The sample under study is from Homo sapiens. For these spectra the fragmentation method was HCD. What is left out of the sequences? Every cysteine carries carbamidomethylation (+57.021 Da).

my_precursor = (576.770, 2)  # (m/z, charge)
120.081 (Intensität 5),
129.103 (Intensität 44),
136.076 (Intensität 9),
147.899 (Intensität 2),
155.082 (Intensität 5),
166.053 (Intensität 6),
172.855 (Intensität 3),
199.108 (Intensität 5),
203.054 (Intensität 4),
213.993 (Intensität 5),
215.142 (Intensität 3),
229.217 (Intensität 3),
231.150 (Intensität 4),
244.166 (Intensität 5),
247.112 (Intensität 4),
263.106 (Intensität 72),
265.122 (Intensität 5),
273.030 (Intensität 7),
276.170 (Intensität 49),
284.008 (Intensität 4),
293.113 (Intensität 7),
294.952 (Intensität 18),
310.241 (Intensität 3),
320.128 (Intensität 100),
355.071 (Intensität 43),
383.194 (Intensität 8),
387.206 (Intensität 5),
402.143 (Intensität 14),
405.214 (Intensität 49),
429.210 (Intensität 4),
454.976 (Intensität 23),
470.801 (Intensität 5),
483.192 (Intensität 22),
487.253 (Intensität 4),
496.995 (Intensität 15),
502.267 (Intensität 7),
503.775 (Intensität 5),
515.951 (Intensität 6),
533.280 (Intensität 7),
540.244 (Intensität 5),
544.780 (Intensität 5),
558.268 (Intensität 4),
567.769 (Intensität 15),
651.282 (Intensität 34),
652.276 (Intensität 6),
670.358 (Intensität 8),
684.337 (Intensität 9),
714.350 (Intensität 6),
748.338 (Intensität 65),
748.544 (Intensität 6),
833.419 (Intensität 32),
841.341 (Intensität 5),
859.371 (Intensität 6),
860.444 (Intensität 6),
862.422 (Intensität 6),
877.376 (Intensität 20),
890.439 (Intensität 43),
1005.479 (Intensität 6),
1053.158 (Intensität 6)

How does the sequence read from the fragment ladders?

The precursor at m/z 576.770 with charge 2+ has a neutral mass of 1151.525 Da.

y ions in order from the C-terminus, measured from water plus a proton (19.018):
y1 166.053: +147.035 = M(+15.99)
y2 263.106: +97.053 = P
y3 320.128: +57.022 = G
y4 483.192: +163.064 = Y
y6 651.282: +168.090 = a mass that would fit A + P
y7 748.338: +97.056 = P
y8 877.376: +129.038 = E
y9 1005.479: +128.103 = K
Delta (MH+ - last y): 147.05 = F

b ions read from the N-terminal end; the starting point is a proton (1.007):
b2 276.170: +275.163 = a mass that would fit F + K
b3 405.214: +129.044 = E
b4 502.267: +97.053 = P
b6 670.358: +168.091 = a mass that would fit A + P
b7 833.419: +163.061 = Y
b8 890.439: +57.020 = G
Last b ion to MH+ minus water: 244.08 = a mass that would fit D + E, or M(+15.99) + P

Combined: FKEP(168.091 Da)YGPM[Oxidation]. These steps give only the mass of each gap.

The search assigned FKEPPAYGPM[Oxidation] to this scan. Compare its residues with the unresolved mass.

168.091 = PA (calculated 168.090)
The peptide's calculated mass is 1151.532 Da.

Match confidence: probable, 90%
Ions assigned: y3 (320.13) | y2 (263.11) | y7 (748.34) | b2 (276.17) | b3 (405.21) | b8 (890.44) | y6 (651.28) | b7 (833.42) | y4 (483.19) | y8 (877.38) | prec-H2O²⁺ (567.77) | y7-CH4SO (684.34) | immonium Y (136.08) | b6 (670.36) | b4 (502.27) | y9 (1005.48) | y1 (166.05) | y8-H2O (859.37) | immonium F (120.08) | y2-CH4SO (199.11) | b3-H2O (387.21) | int GP (155.08)